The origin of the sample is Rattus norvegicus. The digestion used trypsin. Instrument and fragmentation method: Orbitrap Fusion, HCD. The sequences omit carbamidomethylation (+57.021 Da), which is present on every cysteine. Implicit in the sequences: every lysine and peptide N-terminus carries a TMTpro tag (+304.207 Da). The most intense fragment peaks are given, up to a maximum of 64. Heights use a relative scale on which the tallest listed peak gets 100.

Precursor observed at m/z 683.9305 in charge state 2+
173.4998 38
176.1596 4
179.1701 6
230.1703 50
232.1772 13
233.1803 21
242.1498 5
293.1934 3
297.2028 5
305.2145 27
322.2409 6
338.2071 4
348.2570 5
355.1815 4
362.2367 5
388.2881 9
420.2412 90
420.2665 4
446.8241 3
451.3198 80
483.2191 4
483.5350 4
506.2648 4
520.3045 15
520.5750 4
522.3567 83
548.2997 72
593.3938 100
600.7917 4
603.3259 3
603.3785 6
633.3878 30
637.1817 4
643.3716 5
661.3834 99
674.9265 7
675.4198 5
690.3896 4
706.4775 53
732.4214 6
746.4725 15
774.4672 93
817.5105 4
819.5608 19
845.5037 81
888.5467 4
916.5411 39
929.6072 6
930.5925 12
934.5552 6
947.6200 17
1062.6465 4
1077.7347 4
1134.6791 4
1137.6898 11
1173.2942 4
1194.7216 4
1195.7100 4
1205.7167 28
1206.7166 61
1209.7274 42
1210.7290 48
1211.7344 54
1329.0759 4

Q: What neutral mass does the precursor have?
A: Evaluating 2 × (m/z − 1.00728) gives 1365.846 Da.

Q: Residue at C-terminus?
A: Residue: lysine (K).

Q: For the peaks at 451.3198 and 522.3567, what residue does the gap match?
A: They sit 71.0369 apart, and that matches alanine (A) (residue mass 71.0371).

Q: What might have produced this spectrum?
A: DQLLAAK
ID confidence: near certain, 99%
Lower-ranked matches: none

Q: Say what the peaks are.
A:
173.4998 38 unassigned
176.1596 4 unassigned
179.1701 6 unassigned
230.1703 50 unassigned
232.1772 13 unassigned
233.1803 21 unassigned
242.1498 5 QL internal
293.1934 3 unassigned
297.2028 5 unassigned
305.2145 27 tag ion
322.2409 6 unassigned
338.2071 4 unassigned
348.2570 5 unassigned
355.1815 4 unassigned
362.2367 5 unassigned
388.2881 9 unassigned
420.2412 90 b1
420.2665 4 unassigned
446.8241 3 unassigned
451.3198 80 y1
483.2191 4 unassigned
483.5350 4 unassigned
506.2648 4 unassigned
520.3045 15 a2
520.5750 4 unassigned
522.3567 83 y2
548.2997 72 b2
593.3938 100 y3
600.7917 4 unassigned
603.3259 3 unassigned
603.3785 6 unassigned
633.3878 30 a3
637.1817 4 unassigned
643.3716 5 b3-H2O
661.3834 99 b3
674.9265 7 parent-H2O++
675.4198 5 parent-NH3++
690.3896 4 unassigned
706.4775 53 y4
732.4214 6 unassigned
746.4725 15 a4
774.4672 93 b4
817.5105 4 a5
819.5608 19 y5
845.5037 81 b5
888.5467 4 a6
916.5411 39 b6
929.6072 6 unassigned
930.5925 12 y6-NH3
934.5552 6 unassigned
947.6200 17 y6
1062.6465 4 unassigned
1077.7347 4 unassigned
1134.6791 4 unassigned
1137.6898 11 unassigned
1173.2942 4 unassigned
1194.7216 4 unassigned
1195.7100 4 unassigned
1205.7167 28 unassigned
1206.7166 61 unassigned
1209.7274 42 unassigned
1210.7290 48 unassigned
1211.7344 54 unassigned
1329.0759 4 unassigned

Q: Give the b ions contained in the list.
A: b1, b2, b3, b4, b5 and b6.

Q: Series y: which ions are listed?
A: y1, y2, y3, y4, y5 and y6.

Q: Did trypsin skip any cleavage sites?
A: None were missed.

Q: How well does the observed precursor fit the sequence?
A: A theoretical m/z of 683.9311 puts the error at -0.9 ppm.